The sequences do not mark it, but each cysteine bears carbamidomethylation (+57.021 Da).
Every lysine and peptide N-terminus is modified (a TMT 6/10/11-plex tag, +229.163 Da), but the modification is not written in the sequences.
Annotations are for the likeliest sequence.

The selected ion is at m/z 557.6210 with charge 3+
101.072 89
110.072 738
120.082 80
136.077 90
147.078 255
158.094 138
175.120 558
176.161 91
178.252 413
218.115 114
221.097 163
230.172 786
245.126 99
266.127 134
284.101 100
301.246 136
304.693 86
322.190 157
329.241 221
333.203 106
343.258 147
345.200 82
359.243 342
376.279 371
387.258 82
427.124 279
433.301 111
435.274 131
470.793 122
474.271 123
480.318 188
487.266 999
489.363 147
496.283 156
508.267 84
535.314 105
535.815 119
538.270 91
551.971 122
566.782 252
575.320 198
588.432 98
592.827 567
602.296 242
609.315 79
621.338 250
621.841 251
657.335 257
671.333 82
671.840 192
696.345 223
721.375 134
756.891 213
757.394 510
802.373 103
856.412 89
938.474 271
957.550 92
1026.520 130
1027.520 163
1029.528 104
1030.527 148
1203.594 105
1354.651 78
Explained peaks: 101.072 is imm. Q, 110.072 is imm. H, 136.077 is imm. Y, 147.078 is y1, 218.115 is y2, 230.172 is cleaved tag, 508.267 is b2, 538.270 is b7^2+, 566.782 is b8^2+, 602.296 is b9^2+, 609.315 is b3, 696.345 is b4, 938.474 is b6, 1203.594 is b9
Best candidate: YDTSIEHGAHIAQ
Match confidence: secure
Matched intensity: 26%
Observed mass: 1669.841 Da
Peptide ends: one end was not made by the enzyme
Order not shown by the fragments: Y1-D2, I5-E6, H10-I11

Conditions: Taxon: Desulfitobacterium hafniense DCB-2. Conditions of this sample: strain: DCB-2; material: cells; extract: OFF-Gel peptide fraction; fraction: 04. The sample was digested using trypsin. The peptide ions were fragmented by HCD; the mass spectrometer was Orbitrap Fusion Lumos.